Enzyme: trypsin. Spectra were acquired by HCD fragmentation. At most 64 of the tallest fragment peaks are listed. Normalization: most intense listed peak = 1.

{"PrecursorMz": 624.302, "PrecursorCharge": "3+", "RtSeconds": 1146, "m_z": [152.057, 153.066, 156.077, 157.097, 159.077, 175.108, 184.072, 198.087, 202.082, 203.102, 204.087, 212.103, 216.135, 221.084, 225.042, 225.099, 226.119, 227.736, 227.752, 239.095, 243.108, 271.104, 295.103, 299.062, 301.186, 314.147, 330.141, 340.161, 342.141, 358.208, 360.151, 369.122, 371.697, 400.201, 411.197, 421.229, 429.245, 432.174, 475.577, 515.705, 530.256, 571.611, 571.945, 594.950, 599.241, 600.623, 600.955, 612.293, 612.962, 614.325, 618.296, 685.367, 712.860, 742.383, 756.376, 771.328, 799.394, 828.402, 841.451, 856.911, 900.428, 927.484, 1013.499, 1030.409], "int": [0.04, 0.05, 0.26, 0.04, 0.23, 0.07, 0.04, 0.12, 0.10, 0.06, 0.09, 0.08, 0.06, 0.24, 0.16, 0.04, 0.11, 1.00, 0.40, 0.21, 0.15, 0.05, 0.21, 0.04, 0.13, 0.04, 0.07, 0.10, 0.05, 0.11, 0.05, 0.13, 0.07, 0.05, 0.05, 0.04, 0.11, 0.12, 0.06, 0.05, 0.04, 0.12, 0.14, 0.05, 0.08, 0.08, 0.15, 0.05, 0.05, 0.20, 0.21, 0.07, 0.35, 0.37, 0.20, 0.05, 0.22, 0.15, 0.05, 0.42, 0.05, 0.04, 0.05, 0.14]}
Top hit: ASGGSSPNQASKPTASLSSH
Assignment confidence: 99%
Chemical formula: C75H123N25O31
Bond coverage: 11 of 19
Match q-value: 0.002
Precursor neutral mass: 1869.884 Da
Stretches of unproven order: G4-S5, P7-S11, P13-A15, S16-L17
Fragment ions: 156.077 [y1]; 243.108 [y2]; 330.141 [y3]; 530.256 [y5]; 799.394 [y8]; 400.201 [y8 2+]; 927.484 [y9]; 712.860 [y14 2+]; 756.376 [y15 2+]; 828.402 [y17 2+]; 856.911 [y18 2+]; 571.611 [y18 3+]; 900.428 [y19 2+]; 600.623 [y19 3+]; 159.077 [b2]; 360.151 [b5]; 225.099 [y2-H2O]; 198.087 [b3-H2O]; 342.141 [b5-H2O]; 618.296 [p-H2O 3+]; 184.072 [int. SGG-H2O]; 202.082 [int. SGG]; 314.147 [int. NQA]; 340.161 [int. PNQ]; 411.197 [int. PNQA]; 571.945 [y18 3+ 13C]; 600.955 [y19 3+ 13C]